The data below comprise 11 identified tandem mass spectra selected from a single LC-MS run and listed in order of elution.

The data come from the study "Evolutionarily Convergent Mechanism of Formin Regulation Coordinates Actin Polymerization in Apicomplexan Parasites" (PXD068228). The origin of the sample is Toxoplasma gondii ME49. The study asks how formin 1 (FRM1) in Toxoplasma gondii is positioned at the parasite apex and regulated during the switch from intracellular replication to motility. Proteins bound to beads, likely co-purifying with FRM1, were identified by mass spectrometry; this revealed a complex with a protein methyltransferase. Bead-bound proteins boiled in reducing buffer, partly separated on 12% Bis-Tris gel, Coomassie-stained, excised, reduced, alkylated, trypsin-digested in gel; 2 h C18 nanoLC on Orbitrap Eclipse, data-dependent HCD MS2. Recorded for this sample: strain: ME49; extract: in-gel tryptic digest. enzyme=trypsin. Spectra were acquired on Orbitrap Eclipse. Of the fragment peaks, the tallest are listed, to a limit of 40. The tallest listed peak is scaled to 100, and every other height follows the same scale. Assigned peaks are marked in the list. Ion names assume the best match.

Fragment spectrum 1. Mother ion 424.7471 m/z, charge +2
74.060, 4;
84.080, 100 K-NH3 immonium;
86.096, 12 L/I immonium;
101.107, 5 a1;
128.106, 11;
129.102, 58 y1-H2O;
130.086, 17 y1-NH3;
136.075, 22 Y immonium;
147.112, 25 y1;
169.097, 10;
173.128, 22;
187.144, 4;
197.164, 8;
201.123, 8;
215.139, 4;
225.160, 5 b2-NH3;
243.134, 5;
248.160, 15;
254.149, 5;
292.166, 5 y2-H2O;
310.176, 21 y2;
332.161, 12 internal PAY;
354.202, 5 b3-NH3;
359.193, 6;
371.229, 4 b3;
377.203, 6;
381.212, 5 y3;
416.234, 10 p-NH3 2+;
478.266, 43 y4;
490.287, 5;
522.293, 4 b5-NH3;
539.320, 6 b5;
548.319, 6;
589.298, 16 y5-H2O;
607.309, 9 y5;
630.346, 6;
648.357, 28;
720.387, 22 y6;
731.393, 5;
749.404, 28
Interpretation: KLEPAYK [firm, 99%]
Modifications: none
Calculated monoisotopic mass: 847.4804 Da
Precursor error: -0.8 ppm
Species: Toxoplasma gondii
Order not fixed by the main ion series: none

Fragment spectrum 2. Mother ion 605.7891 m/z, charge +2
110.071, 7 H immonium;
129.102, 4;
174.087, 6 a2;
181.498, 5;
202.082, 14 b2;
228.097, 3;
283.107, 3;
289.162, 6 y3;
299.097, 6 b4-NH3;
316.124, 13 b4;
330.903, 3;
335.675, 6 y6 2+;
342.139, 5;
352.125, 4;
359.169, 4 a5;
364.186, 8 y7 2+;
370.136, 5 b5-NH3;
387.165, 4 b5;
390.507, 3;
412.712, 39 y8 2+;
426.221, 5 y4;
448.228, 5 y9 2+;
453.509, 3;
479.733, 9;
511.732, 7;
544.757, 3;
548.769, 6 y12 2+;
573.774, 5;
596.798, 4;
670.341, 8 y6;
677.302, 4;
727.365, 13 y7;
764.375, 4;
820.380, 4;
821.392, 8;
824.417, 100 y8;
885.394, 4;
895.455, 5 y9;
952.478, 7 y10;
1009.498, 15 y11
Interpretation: NSGGAPGPFHGGR [firm, 99%]
Modifications: none
Calculated monoisotopic mass: 1209.5639 Da
Precursor error: -0.2 ppm
Species: Toxoplasma gondii
Order not fixed by the main ion series: P8-F9, G11-R13

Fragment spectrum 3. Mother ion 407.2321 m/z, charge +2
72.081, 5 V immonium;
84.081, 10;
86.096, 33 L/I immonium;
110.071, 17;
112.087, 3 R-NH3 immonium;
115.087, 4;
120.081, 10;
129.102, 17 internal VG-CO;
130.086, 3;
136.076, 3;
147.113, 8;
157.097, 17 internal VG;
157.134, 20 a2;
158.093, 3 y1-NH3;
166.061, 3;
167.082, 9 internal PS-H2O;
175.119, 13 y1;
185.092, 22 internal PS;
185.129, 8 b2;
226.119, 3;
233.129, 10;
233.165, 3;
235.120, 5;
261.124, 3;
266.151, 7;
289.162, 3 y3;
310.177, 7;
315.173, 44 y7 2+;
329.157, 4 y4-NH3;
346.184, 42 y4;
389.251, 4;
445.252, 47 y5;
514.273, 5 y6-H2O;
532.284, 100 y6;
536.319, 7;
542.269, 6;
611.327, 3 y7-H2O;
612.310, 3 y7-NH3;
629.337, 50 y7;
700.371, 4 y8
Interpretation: LAPSVGGGR [firm, 99%]
Modifications: none
Calculated monoisotopic mass: 812.4505 Da
Precursor error: -1.0 ppm
Species: Toxoplasma gondii
Order not fixed by the main ion series: none

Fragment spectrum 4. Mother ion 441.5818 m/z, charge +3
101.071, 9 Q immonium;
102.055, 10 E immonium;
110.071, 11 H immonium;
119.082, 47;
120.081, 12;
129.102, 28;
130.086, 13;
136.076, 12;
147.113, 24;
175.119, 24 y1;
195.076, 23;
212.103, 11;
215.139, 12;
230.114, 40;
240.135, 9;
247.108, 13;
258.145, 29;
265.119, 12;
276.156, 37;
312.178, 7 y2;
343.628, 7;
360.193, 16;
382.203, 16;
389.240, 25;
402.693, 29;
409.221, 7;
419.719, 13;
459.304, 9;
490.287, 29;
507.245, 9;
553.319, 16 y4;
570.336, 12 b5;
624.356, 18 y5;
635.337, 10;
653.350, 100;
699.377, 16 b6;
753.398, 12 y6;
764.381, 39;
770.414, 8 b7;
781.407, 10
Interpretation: RLTAQEALQHR [firm, 99%]
Modifications: none
Calculated monoisotopic mass: 1321.7215 Da
Precursor error: +1.6 ppm
Species: Toxoplasma gondii
Order not fixed by the main ion series: R1-Q5, L8-Q9
Likely interfering peptide: TQYTIEK, charge 2, m/z 441.73; its peaks: y1 147.113, b2 230.114, y2 276.156, y3 389.240, y4 490.287, y5 653.350, y6 781.407

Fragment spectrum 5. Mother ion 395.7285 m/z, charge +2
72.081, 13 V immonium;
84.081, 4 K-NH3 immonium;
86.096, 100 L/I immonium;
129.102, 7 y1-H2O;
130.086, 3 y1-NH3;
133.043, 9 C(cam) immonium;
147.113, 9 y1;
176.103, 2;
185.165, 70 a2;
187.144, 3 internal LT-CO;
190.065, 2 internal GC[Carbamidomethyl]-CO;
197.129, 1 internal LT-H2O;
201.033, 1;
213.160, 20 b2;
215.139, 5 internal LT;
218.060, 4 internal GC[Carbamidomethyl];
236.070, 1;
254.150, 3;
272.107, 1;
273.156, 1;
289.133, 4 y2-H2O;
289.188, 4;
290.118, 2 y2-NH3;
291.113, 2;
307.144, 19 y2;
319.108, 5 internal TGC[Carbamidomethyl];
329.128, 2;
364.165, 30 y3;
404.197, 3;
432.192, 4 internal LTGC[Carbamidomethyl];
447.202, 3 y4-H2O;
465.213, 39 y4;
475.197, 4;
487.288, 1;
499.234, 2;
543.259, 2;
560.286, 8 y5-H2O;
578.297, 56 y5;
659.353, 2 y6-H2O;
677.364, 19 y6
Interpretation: IVLTGC[Carbamidomethyl]K [firm, 99%]
Modifications: carbamidomethylation on C6
Calculated monoisotopic mass: 789.4419 Da
Precursor error: +0.7 ppm
Species: Toxoplasma gondii
Order not fixed by the main ion series: none

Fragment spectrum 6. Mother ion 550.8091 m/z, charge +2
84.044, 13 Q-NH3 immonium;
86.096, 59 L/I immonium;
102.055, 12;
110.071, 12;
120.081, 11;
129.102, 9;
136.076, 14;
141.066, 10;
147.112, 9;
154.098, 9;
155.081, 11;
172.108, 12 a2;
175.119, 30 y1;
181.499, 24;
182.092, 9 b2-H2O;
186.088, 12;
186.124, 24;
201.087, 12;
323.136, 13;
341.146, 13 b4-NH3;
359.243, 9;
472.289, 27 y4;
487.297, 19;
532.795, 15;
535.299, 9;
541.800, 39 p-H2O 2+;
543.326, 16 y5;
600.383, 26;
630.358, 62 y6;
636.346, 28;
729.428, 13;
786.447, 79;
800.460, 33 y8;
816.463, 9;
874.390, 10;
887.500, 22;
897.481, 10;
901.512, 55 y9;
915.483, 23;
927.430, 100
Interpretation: QATGLSAPSLR [firm, 99%]
Modifications: none
Calculated monoisotopic mass: 1099.5986 Da
Precursor error: +4.6 ppm
Species: Toxoplasma gondii
Order not fixed by the main ion series: Q1-A2, G4-L5, P8-L10

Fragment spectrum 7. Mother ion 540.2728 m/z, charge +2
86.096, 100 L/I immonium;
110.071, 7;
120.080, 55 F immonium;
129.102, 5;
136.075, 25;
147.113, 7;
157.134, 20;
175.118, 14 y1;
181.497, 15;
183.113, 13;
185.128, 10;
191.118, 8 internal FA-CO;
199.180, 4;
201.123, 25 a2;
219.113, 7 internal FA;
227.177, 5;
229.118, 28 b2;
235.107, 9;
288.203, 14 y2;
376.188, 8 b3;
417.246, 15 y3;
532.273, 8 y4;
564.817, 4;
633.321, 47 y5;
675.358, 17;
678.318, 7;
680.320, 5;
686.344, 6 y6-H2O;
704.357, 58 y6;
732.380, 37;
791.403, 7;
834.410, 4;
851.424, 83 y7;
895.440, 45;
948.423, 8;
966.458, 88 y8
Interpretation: IDFATDELR [firm, 99%]
Modifications: none
Calculated monoisotopic mass: 1078.5295 Da
Precursor error: +1.4 ppm
Species: Toxoplasma gondii
Order not fixed by the main ion series: none

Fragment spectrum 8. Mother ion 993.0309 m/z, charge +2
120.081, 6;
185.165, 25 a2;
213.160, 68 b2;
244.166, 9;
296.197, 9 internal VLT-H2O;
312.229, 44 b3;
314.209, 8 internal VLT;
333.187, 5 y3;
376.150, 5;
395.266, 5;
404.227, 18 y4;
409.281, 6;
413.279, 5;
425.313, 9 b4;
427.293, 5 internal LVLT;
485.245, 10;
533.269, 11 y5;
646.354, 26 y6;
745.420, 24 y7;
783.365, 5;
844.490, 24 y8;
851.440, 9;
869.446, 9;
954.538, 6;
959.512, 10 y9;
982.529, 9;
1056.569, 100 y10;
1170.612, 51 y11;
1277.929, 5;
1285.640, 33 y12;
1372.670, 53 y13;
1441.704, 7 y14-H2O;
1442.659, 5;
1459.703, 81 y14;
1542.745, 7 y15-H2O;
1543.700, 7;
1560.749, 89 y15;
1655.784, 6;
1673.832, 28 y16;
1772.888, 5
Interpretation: VLVLTSSDNPDVVLEAASR [firm, 99%]
Modifications: none
Calculated monoisotopic mass: 1984.0477 Da
Precursor error: -0.2 ppm
Species: Toxoplasma gondii
Order not fixed by the main ion series: V1-L2, A17-R19

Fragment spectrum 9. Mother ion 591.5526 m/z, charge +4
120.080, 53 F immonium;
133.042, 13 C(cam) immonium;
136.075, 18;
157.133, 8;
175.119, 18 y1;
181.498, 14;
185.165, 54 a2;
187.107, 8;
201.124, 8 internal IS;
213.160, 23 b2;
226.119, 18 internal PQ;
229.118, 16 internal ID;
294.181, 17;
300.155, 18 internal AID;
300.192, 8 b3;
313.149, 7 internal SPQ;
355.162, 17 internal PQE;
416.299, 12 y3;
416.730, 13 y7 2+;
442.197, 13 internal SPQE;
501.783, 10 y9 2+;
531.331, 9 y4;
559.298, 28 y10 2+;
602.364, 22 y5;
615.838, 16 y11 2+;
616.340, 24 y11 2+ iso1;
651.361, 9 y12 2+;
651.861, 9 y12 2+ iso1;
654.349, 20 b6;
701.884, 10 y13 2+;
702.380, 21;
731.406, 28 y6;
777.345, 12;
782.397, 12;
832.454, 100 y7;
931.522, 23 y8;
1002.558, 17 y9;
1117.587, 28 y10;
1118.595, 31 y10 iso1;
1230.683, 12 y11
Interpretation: VISPQEFC[Carbamidomethyl]TAIDAVTEADIKR [firm, 99%]
Modifications: carbamidomethylation on C8
Calculated monoisotopic mass: 2362.1839 Da
Precursor error: -1.1 ppm
Species: Toxoplasma gondii
Order not fixed by the main ion series: V1-I2, P4-E6, F7-C8, I19-K20

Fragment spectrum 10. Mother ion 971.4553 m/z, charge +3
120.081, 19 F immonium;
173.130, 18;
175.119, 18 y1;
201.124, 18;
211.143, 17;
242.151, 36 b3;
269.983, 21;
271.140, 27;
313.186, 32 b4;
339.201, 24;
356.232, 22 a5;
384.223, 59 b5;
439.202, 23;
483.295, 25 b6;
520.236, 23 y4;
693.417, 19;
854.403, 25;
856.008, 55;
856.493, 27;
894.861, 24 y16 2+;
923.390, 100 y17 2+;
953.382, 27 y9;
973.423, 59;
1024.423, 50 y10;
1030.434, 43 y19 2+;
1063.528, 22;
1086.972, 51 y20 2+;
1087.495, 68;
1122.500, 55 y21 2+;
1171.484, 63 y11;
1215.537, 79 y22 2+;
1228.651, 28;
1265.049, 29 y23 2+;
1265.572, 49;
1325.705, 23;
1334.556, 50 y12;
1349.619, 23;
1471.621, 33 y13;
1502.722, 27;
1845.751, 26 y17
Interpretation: GALAAVWALDVGPYGHYFASGSSDNC[Carbamidomethyl]AR [firm, 99%]
Modifications: carbamidomethylation on C26
Calculated monoisotopic mass: 2911.3348 Da
Precursor error: +3.2 ppm
Species: Toxoplasma gondii
Order not fixed by the main ion series: G1-L3, D10-V11, P13-G15, S20-D24, N25-A27

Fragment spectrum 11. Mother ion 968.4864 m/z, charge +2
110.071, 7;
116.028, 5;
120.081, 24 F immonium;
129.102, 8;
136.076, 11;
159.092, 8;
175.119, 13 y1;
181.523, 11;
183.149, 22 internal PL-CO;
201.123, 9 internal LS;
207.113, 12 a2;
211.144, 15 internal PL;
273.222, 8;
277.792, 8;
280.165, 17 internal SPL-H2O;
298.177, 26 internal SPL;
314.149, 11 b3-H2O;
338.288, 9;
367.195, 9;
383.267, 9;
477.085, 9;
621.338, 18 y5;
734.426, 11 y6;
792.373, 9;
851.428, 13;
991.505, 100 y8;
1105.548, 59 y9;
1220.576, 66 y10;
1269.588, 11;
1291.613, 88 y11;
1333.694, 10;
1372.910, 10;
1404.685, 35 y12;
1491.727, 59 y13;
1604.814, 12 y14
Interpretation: FSPLSLADNPC[Carbamidomethyl]LGEIFR [firm, 99%]
Modifications: carbamidomethylation on C11
Calculated monoisotopic mass: 1934.9560 Da
Precursor error: +1.1 ppm
Species: Toxoplasma gondii
Order not fixed by the main ion series: F1-P3, P10-C11, G13-F16